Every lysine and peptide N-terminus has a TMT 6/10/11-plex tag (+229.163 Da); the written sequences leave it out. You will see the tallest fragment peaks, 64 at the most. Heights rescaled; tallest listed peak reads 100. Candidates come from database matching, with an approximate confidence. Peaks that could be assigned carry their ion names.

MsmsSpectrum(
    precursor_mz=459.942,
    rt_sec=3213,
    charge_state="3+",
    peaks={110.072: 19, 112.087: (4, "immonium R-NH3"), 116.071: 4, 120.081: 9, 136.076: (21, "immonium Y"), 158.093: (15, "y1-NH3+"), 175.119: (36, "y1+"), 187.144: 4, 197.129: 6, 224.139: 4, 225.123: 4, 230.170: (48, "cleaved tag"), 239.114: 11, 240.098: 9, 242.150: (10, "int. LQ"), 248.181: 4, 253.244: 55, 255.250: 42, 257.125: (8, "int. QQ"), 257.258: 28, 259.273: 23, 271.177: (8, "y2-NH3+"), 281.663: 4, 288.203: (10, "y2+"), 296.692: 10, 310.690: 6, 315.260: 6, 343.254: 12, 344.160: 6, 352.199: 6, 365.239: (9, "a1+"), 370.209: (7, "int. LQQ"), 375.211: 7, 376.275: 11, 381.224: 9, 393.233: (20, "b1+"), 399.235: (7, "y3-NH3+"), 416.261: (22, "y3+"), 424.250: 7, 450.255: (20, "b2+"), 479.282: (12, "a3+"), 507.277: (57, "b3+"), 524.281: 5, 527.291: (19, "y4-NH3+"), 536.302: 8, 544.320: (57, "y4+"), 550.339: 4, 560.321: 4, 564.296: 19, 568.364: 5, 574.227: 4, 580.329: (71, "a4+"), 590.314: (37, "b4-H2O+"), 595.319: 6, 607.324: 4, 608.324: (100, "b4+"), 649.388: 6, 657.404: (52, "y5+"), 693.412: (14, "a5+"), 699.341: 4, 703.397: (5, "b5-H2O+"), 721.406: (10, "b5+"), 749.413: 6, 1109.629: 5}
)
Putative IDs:
1) YGGTILQQLR, very high, 99%
Theoretical neutral mass: 1376.7979 Da
Share of listed intensity explained: 64%
Bond coverage: 9 of 9
Protein: Valine--tRNA ligase, mitochondrial (KIW84_065453, A0A9D4WEE0)
Protein positions: 212-221

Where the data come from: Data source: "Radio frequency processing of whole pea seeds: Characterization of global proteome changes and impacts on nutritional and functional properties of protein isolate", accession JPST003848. Sampled organism(s): Lathyrus oleraceus subsp. oleraceus. Sample details: material: seed protein isolate. Protease used: trypsin. The experiment used Q Exactive as its mass spectrometer.